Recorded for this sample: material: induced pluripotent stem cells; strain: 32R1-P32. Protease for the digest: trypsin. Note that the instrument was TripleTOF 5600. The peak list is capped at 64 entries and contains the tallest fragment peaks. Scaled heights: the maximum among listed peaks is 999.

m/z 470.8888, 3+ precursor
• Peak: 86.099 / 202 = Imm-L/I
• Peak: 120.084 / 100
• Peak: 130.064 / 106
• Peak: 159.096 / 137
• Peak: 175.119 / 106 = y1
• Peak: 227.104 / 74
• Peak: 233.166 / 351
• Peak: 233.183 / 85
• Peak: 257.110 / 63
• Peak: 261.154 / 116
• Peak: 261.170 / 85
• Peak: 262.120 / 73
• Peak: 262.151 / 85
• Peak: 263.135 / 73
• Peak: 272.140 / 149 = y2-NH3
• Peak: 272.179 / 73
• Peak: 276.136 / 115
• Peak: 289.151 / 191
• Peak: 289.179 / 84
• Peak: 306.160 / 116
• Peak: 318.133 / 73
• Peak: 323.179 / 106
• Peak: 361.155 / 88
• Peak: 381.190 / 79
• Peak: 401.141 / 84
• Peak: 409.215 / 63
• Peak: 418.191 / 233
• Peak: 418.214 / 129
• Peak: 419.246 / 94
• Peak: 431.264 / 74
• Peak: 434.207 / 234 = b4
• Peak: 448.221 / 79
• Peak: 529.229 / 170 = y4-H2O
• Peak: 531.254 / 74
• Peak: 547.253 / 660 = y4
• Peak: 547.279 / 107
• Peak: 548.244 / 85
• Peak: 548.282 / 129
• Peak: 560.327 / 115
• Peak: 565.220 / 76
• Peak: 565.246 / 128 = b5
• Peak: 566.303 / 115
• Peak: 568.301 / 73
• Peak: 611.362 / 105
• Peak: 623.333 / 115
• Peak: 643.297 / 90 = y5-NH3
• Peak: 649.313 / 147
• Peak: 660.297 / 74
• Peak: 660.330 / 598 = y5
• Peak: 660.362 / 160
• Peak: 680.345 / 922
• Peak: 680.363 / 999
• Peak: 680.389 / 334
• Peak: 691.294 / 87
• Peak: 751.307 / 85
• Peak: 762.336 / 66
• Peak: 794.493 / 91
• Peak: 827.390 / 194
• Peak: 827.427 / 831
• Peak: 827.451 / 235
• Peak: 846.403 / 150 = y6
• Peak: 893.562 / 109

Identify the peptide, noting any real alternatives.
{"TGFQMWLEENR": "high"}

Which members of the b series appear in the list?
b4 and b5.

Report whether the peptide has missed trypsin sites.
No missed sites.

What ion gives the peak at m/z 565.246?
For m/z 565.246, the assignment is b5: the first 5 residues (TGFQM), charge 1+.